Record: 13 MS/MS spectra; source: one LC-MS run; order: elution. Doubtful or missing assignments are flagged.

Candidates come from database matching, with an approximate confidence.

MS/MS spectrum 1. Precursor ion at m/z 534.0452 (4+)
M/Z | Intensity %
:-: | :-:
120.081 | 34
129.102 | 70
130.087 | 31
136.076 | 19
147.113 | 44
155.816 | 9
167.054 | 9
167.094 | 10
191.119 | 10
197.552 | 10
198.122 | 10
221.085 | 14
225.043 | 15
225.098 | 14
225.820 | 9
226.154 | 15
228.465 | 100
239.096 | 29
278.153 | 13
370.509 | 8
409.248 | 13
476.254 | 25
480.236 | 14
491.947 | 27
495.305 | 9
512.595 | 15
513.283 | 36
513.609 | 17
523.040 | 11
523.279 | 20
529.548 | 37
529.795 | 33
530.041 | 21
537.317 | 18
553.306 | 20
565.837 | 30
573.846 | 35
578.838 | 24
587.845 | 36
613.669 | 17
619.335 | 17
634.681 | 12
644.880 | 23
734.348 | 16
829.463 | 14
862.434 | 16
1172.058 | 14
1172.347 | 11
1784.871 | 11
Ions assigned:
m/z 147.113: y1 +K
m/z 278.153: y2 +M
m/z 476.254: y4 +PT
m/z 734.348: y6 +EE
m/z 862.434: y7 +K
m/z 537.317: b11 2+
m/z 587.845: b12 2+ +T
m/z 829.463: b16 2+
m/z 553.306: b16 3+
m/z 619.335: b18 3+ +PT
m/z 129.102: y1-H2O
m/z 130.087: y1-NH3
m/z 578.838: b12-H2O 2+
m/z 529.548: parent-H2O 4+
m/z 529.795: parent-NH3 4+
m/z 530.041: parent-NH3 4+ 13C
Plausible peptides: {"RGRPPKPLGGGTPKEEPTMK": "90%"}
Error: -0.4 ppm

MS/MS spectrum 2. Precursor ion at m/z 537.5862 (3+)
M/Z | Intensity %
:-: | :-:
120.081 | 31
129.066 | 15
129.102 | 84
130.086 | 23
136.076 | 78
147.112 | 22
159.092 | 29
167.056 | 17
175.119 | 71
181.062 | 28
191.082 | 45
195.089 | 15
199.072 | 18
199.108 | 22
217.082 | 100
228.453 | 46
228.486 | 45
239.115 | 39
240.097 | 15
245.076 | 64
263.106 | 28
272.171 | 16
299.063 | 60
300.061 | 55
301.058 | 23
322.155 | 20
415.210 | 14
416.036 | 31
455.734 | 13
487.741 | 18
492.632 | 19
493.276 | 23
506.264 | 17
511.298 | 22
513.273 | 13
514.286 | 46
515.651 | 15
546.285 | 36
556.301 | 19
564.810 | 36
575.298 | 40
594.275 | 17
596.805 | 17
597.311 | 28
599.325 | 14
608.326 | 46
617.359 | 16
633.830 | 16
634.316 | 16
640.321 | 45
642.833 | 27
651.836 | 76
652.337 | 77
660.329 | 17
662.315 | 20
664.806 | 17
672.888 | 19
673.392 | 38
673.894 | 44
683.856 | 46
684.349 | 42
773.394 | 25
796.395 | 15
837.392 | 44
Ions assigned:
m/z 175.119: y1 +R
m/z 272.171: y2 +P
m/z 546.285: y10 2+
m/z 596.805: y11 2+ +T
m/z 640.321: y12 2+ +S
m/z 245.076: b2 +DE
m/z 599.325: y5-NH3
m/z 514.286: y10-CH4SO 2+
m/z 564.810: y11-CH4SO 2+
m/z 608.326: y12-CH4SO 2+
m/z 217.082: a2
Plausible peptides: {"DESSTGSLAM[+15.9949]STRPR": "90%"}
Error: +0.1 ppm

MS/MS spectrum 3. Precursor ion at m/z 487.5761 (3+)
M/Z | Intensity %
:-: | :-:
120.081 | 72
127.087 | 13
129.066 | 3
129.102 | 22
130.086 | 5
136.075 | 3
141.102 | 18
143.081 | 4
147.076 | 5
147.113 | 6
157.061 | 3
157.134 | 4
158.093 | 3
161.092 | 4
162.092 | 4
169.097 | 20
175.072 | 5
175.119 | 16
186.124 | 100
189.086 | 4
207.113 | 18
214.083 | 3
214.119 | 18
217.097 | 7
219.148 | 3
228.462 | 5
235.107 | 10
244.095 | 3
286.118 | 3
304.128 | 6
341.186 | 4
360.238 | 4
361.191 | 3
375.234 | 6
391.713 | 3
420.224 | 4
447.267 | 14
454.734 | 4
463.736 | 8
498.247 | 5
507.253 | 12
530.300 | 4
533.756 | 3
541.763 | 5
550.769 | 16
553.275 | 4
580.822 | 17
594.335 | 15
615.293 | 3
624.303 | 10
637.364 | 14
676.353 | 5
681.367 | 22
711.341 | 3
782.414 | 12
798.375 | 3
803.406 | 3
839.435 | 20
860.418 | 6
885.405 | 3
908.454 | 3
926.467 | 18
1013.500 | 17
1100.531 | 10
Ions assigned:
m/z 147.113: y1 +K
m/z 360.238: y3 +GR
m/z 447.267: y4 +S
m/z 594.335: y5 +F
m/z 681.367: y6 +S
m/z 341.186: y6 2+
m/z 782.414: y7 +T
m/z 391.713: y7 2+
m/z 839.435: y8 +G
m/z 420.224: y8 2+
m/z 926.467: y9 +S
m/z 463.736: y9 2+
m/z 1013.500: y10 +S
m/z 507.253: y10 2+
m/z 1100.531: y11 +S
m/z 550.769: y11 2+
m/z 624.303: y12 2+ +F
m/z 214.119: b2 +NV
m/z 129.102: y1-H2O
m/z 130.086: y1-NH3
m/z 908.454: y9-H2O
m/z 454.734: y9-H2O 2+
m/z 498.247: y10-H2O 2+
m/z 541.763: y11-H2O 2+
m/z 615.293: y12-H2O 2+
m/z 186.124: a2
m/z 147.076: int SS-CO
m/z 157.061: int SS-H2O
m/z 161.092: int TS-CO
m/z 175.072: int SS
m/z 189.086: int TS
m/z 207.113: int FS-CO
m/z 217.097: int FS-H2O
m/z 235.107: int FS
m/z 120.081: imm(F)
Plausible peptides: {"NVFSSSGTSFSGRK": "99%"}
Error: +0.6 ppm

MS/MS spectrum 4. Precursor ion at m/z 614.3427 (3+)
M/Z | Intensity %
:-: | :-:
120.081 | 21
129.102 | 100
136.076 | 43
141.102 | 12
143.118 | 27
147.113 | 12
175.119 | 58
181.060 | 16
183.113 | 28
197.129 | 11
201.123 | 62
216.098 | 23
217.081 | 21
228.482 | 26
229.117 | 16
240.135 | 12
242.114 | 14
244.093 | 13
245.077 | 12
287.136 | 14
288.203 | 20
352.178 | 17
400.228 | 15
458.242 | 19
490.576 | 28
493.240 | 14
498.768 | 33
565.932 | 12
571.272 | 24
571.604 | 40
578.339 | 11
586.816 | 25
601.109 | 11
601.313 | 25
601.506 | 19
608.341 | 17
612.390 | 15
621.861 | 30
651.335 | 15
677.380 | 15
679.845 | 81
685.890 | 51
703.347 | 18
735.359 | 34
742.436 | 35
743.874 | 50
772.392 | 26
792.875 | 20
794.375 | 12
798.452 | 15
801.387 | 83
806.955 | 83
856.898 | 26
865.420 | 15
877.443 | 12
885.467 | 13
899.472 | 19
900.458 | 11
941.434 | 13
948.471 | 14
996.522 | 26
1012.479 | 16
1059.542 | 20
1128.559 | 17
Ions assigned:
m/z 175.119: y1 +R
m/z 288.203: y2 +L
m/z 612.390: y5 +PNI
m/z 578.339: y9 2+
m/z 621.861: y10 2+ +S
m/z 685.890: y11 2+ +Q
m/z 742.436: y12 2+ +I
m/z 806.955: y13 2+ +E
m/z 229.117: b2 +EV
m/z 677.380: y11-NH3 2+
m/z 798.452: y13-NH3 2+
m/z 201.123: a2
m/z 608.341: parent-H2O 3+
Plausible peptides: {"EVEIQSHLRHPNILR": "99%"}
Error: -0.3 ppm

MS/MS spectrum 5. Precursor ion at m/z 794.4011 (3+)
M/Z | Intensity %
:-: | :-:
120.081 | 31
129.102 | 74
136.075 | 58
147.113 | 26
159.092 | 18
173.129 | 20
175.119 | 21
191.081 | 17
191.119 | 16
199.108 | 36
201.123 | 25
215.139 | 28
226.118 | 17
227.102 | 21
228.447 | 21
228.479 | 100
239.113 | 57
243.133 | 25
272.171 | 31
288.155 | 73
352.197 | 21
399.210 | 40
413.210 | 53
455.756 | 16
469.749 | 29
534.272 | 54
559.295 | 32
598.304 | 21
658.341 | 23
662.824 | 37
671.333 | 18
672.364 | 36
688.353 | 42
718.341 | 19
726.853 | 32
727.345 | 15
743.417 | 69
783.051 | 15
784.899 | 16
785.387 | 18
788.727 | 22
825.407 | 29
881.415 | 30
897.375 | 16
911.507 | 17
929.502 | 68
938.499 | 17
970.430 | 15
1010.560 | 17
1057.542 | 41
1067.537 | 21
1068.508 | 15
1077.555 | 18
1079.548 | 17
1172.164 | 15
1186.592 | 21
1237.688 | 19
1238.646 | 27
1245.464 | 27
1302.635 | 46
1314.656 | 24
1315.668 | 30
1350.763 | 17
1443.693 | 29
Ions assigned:
m/z 175.119: y1 +R
m/z 559.295: y4 +QQQ
m/z 743.417: y6 +AL
m/z 929.502: y7 +W
m/z 1057.542: y8 +Q
m/z 1186.592: y9 +E
m/z 1314.656: y10 +Q
m/z 1443.693: y11 +E
m/z 688.353: b5
m/z 825.407: b6 +H
m/z 413.210: b6 2+
m/z 938.499: b7 +L
m/z 469.749: b7 2+
m/z 1067.537: b8 +E
m/z 534.272: b8 2+
m/z 598.304: b9 2+ +Q
m/z 662.824: b10 2+ +E
m/z 726.853: b11 2+ +Q
m/z 671.333: b5-NH3
m/z 718.341: b11-NH3 2+
m/z 788.727: parent-NH3 3+
m/z 120.081: imm(F)
m/z 159.092: imm(W)
m/z 1315.668: y10 13C
Plausible peptides: {"QRFQQHLEQEQWALQQQR": "99%"}
Error: +1.3 ppm

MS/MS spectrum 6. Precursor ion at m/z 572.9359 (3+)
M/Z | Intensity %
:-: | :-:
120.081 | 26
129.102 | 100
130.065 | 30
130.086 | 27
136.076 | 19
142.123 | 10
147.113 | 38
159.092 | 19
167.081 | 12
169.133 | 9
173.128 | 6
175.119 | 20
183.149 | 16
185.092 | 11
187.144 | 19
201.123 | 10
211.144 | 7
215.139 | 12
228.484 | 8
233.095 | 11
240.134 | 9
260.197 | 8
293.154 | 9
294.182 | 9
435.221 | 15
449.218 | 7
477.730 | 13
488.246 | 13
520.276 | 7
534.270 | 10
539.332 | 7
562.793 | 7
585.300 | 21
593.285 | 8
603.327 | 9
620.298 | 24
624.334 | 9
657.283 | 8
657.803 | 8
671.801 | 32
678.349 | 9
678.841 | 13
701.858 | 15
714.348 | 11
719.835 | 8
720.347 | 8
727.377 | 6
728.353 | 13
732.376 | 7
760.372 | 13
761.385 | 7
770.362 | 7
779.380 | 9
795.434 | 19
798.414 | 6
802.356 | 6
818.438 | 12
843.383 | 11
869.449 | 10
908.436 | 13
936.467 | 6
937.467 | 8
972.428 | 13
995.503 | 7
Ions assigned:
m/z 175.119: y1 +R
m/z 657.283: y5
m/z 843.383: y7 +SV
m/z 972.428: y8 +E
m/z 802.356: y14 2+
m/z 215.139: b2 +LT
m/z 593.285: y5-CH4SO
m/z 779.380: y7-CH4SO
m/z 770.362: y14-CH4SO 2+
m/z 187.144: a2
m/z 120.081: imm(F)
Plausible peptides: {"LTSDAEKESVMM[+15.9949]FGR": "50%", "LTSDAEKESVM[+15.9949]MFGR": "40%"}
The doubt is over which residue is modified.

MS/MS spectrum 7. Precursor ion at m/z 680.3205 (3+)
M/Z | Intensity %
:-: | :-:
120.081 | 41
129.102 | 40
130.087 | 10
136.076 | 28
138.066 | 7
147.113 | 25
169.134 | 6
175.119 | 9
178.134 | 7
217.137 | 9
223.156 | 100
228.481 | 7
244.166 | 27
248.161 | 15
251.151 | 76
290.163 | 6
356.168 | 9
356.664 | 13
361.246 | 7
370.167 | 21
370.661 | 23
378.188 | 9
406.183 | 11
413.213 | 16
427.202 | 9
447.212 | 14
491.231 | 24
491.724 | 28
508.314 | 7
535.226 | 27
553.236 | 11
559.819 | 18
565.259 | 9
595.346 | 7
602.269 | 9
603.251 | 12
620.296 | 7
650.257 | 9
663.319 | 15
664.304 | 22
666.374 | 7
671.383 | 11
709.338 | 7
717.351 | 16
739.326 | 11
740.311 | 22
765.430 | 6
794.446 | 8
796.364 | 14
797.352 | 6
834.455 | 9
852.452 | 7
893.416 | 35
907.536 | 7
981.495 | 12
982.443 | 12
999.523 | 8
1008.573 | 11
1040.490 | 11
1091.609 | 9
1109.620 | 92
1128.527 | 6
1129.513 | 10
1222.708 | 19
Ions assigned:
m/z 147.113: y1 +K
m/z 244.166: y2 +P
m/z 709.338: y6
m/z 796.364: y7 +S
m/z 893.416: y8 +P
m/z 447.212: y8 2+
m/z 1040.490: y9 +F
m/z 491.231: b5
m/z 129.102: y1-H2O
m/z 130.087: y1-NH3
m/z 602.269: b6-H2O
m/z 603.251: b6-NH3
m/z 739.326: b7-H2O
m/z 740.311: b7-NH3
m/z 370.167: b7-H2O 2+
m/z 370.661: b7-NH3 2+
m/z 427.202: b8-NH3 2+
m/z 982.443: b9-NH3
m/z 491.724: b9-NH3 2+
m/z 1128.527: b10-H2O
m/z 1129.513: b10-NH3
m/z 565.259: b10-NH3 2+
m/z 650.257: int PSCSFQ
m/z 120.081: imm(F)
Plausible peptides: {"QPGHAEHLEFPSCSFQPK": "90%"}
Error: +1.5 ppm
Probably mixed in: HITTLQASFLTK, 2+, precursor 680.39. Ions: y2 248.161, b2 251.151, y3 361.246, y4 508.314, y5 595.346, b7 765.430, y7 794.446, b8 852.452, b9 999.523, y9 1008.573, y10 1109.620, y11 1222.708

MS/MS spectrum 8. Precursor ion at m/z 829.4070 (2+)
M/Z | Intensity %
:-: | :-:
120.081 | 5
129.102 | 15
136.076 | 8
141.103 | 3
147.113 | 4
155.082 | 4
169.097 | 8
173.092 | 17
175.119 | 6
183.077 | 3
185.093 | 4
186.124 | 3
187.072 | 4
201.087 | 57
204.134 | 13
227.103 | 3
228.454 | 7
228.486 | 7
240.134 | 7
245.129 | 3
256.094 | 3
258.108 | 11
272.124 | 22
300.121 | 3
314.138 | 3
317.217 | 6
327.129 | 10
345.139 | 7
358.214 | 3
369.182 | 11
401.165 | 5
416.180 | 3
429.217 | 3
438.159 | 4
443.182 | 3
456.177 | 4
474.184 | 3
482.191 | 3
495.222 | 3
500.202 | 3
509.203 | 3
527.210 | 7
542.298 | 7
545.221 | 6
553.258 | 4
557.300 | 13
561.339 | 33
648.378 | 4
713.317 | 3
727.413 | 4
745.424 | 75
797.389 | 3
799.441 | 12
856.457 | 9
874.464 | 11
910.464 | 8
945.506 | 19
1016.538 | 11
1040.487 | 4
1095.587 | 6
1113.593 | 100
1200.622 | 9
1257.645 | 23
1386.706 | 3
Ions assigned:
m/z 147.113: y1 +K
m/z 204.134: y2 +G
m/z 317.217: y3 +L
m/z 561.339: y5 +PF
m/z 648.378: y6 +S
m/z 745.424: y7 +P
m/z 874.464: y8 +E
m/z 945.506: y9 +A
m/z 1016.538: y10 +A
m/z 1113.593: y11 +P
m/z 557.300: y11 2+
m/z 1200.622: y12 +S
m/z 1257.645: y13 +G
m/z 1386.706: y14 +E
m/z 201.087: b2 +AE
m/z 272.124: b3 +A
m/z 401.165: b4 +E
m/z 545.221: b6 +GS
m/z 713.317: b8 +PA
m/z 129.102: y1-H2O
m/z 186.124: y2-H2O
m/z 727.413: y7-H2O
m/z 856.457: y8-H2O
m/z 429.217: y8-NH3 2+
m/z 1095.587: y11-H2O
m/z 183.077: b2-H2O
m/z 527.210: b6-H2O
m/z 173.092: a2
m/z 141.103: int PA-CO
m/z 169.097: int PA
m/z 185.093: int SP
m/z 187.072: int EG
m/z 227.103: int EP
m/z 240.134: int PAA
m/z 245.129: int PF
m/z 258.108: int AEG
m/z 345.139: int AEGS
m/z 358.214: int PFL
m/z 542.298: int PSPFL
m/z 553.258: int PAAEPS
m/z 120.081: imm(F)
Plausible peptides: {"AEAEGSPAAEPSPFLGK": "99%"}
Error: -0.0 ppm

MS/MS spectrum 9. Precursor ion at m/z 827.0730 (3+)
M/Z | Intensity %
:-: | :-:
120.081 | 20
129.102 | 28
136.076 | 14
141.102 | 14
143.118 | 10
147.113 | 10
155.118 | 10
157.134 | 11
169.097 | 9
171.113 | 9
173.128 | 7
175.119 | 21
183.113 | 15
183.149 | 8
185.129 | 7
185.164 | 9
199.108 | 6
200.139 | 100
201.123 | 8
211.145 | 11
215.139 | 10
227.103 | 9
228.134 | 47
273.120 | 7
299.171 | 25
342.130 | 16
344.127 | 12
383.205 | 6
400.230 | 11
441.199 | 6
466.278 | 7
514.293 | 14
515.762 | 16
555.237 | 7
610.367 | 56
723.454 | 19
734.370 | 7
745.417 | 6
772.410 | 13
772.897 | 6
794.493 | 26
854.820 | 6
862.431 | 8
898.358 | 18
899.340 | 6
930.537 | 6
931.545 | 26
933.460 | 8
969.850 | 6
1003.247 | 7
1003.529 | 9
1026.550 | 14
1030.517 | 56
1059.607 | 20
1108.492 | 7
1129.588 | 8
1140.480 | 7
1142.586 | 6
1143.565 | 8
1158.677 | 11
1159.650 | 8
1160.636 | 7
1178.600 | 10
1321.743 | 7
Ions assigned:
m/z 147.113: y1 +K
m/z 734.370: y7
m/z 862.431: y8 +Q
m/z 933.460: y9 +A
m/z 1030.517: y10 +P
m/z 515.762: y10 2+
m/z 1129.588: y11 +V
m/z 1140.480: b11
m/z 129.102: y1-H2O
m/z 215.139: a2
Plausible peptides: {"EIPMDPEAGAEPLVPAQDASSQVK": "90%"}
Error: +0.9 ppm

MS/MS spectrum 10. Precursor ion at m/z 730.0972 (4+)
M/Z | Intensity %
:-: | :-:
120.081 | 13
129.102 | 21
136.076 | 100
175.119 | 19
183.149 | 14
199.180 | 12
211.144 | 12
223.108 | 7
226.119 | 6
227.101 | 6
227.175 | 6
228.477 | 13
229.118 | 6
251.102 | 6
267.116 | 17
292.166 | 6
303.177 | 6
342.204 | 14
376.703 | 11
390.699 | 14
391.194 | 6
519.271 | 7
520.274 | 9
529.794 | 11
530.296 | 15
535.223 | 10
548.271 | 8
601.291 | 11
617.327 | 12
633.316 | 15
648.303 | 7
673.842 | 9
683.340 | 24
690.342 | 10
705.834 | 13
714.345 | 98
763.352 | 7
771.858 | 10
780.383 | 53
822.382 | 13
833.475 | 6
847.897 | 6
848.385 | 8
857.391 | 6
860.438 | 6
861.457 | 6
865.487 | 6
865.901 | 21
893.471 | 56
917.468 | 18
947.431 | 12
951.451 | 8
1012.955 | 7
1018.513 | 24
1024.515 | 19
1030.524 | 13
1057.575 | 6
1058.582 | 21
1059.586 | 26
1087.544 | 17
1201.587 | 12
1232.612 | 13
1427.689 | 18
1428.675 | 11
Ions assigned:
m/z 175.119: y1 +R
m/z 303.177: y2 +Q
m/z 519.271: y4 +CI
m/z 633.316: y5 +N
m/z 1030.524: y8 +HIF
m/z 1087.544: y9 +G
m/z 1201.587: y10 +N
m/z 1427.689: y12 +PE
m/z 714.345: y12 2+
m/z 771.858: y13 2+ +D
m/z 822.382: y14 2+ +T
m/z 865.901: y15 2+ +S
m/z 947.431: y16 2+ +Y
m/z 292.166: b2 +YK
m/z 520.274: b4 +VE
m/z 683.340: b5 +Y
m/z 390.699: b6 2+ +P
m/z 893.471: b7 +I
m/z 1024.515: b8 +M
m/z 1012.955: b17 2+
m/z 705.834: y12-NH3 2+
m/z 857.391: y15-NH3 2+
m/z 183.149: int PI-CO
m/z 211.144: int PI
m/z 223.108: int YS-CO
m/z 227.101: int PE
m/z 229.118: int VE
m/z 251.102: int YS
m/z 535.223: int PENGH
m/z 120.081: imm(F)
m/z 136.076: imm(Y)
Plausible peptides: {"YKVEYPIMYSTDPENGHIFNCIQR": "99%"}
Error: +0.8 ppm

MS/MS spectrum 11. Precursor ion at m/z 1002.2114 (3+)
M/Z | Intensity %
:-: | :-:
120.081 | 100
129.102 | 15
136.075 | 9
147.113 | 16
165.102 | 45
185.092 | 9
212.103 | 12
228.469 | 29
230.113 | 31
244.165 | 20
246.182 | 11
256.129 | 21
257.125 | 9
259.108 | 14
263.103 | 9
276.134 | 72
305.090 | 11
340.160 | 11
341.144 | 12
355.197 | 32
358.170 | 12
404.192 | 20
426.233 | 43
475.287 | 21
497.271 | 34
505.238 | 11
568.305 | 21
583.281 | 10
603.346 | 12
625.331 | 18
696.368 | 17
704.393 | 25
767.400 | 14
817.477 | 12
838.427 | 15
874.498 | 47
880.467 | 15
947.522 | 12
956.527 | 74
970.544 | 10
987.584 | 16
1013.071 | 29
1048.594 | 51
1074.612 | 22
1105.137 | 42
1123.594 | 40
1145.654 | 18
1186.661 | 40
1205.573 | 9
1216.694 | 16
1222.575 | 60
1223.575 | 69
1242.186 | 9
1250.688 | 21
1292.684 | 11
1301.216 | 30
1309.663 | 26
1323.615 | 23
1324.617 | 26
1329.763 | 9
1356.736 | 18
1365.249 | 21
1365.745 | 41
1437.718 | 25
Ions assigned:
m/z 147.113: y1 +K
m/z 246.182: y2 +V
m/z 475.287: y4 +TQ
m/z 603.346: y5 +Q
m/z 704.393: y6 +T
m/z 817.477: y7 +L
m/z 874.498: y8 +G
m/z 987.584: y9 +L
m/z 1074.612: y10 +S
m/z 1145.654: y11 +A
m/z 1216.694: y12 +A
m/z 1329.763: y13 +L
m/z 956.527: y18 2+
m/z 1013.071: y19 2+ +L
m/z 1048.594: y20 2+ +A
m/z 1105.137: y21 2+ +L
m/z 1186.661: y22 2+ +Y
m/z 1250.688: y23 2+ +Q
m/z 1301.216: y24 2+ +T
m/z 1365.249: y25 2+ +Q
m/z 276.134: b2 +FQ
m/z 404.192: b3 +Q
m/z 505.238: b4 +T
m/z 838.427: b14 2+
m/z 129.102: y1-H2O
m/z 947.522: y18-H2O 2+
m/z 1242.186: y23-NH3 2+
m/z 1356.736: y25-NH3 2+
m/z 259.108: b2-NH3
m/z 212.103: int QT-H2O
m/z 230.113: int QT
m/z 257.125: int QQ
m/z 340.160: int QQT-H2O
m/z 358.170: int QQT
m/z 583.281: int PERAE
m/z 696.368: int PERAEL
m/z 120.081: imm(F)
m/z 136.075: imm(Y)
m/z 1365.745: y25 2+ 13C
Plausible peptides: {"FQQTQYLALPERAELAASLGLTQTQVK": "99%"}
Error: +3.1 ppm

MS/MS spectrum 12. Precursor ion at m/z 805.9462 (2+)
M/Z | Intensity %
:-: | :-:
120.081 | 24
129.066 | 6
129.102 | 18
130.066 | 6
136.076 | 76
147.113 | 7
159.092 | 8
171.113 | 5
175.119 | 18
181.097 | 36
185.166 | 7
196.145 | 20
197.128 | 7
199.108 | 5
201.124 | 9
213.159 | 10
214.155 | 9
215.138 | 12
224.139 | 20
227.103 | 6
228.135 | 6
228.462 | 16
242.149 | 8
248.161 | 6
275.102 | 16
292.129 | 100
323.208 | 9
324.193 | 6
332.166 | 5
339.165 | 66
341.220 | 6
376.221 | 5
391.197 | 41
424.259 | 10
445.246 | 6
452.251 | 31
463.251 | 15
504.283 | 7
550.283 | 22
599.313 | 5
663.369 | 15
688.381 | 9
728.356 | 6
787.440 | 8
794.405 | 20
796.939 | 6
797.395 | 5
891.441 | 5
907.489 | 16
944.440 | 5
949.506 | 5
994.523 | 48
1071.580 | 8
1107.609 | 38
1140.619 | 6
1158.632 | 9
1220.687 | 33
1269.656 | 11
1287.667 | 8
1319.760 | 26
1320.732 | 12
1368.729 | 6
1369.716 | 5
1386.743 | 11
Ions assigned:
m/z 147.113: y1 +K
m/z 248.161: y2 +T
m/z 376.221: y3 +Q
m/z 463.251: y4 +S
m/z 550.283: y5 +S
m/z 663.369: y6 +L
m/z 794.405: y7 +M
m/z 907.489: y8 +L
m/z 994.523: y9 +S
m/z 1107.609: y10 +L
m/z 1220.687: y11 +L
m/z 1319.760: y12 +V
m/z 292.129: b2 +YQ
m/z 391.197: b3 +V
m/z 504.283: b4 +L
m/z 129.102: y1-H2O
m/z 445.246: y4-H2O
m/z 275.102: b2-NH3
m/z 796.939: parent-H2O 2+
m/z 185.166: int VL-CO
m/z 201.124: int LS
m/z 213.159: int VL
m/z 228.135: int QV
m/z 332.166: int SLM
m/z 341.220: int QVL
m/z 136.076: imm(Y)
Plausible peptides: {"YQVLLSLMLSSQTK": "99%"}
Error: +1.8 ppm

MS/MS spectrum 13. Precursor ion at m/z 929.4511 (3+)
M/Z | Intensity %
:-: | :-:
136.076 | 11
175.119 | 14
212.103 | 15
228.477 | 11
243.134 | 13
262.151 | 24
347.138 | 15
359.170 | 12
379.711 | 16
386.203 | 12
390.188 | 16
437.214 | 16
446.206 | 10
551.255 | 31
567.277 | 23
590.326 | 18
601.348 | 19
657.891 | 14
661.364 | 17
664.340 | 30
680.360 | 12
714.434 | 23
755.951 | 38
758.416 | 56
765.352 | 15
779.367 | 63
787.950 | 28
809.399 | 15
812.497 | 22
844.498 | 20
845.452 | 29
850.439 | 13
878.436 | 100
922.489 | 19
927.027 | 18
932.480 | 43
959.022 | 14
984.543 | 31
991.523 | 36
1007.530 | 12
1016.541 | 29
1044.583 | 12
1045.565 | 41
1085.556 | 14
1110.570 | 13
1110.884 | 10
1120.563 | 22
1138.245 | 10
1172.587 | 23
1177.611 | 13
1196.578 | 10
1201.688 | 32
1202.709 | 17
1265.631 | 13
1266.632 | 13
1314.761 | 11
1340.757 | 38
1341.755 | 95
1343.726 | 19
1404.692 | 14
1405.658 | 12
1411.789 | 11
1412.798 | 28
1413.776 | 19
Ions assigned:
m/z 567.277: y4
m/z 680.360: y5 +I
m/z 809.399: y6 +E
m/z 922.489: y7 +L
m/z 1085.556: y8 +Y
m/z 1172.587: y9 +S
m/z 1404.692: y11 +TM
m/z 1196.578: b11
m/z 386.203: y3-H2O
m/z 136.076: imm(Y)
Plausible peptides: {"EEGAEGRPWALSVTMSYLEIYQEK": "90%"}
Error: +1.6 ppm
Probably mixed in: MSQVAPSLSALIGEAVGAR, 2+, precursor 929.00. Ions: y1 175.119, b3 347.138, b4 446.206, y14 1340.757, y15 1411.789

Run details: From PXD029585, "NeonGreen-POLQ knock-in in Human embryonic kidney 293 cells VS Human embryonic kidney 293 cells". The sample is from Homo sapiens. Conditions of this sample: strain: HEK-293T; material: nuclear extract; extract: mNeonGreen-Trap immunoprecipitation. Proteins were subjected to digestion with trypsin. The peptide ions were fragmented by HCD; the mass spectrometer was Orbitrap Exploris 480.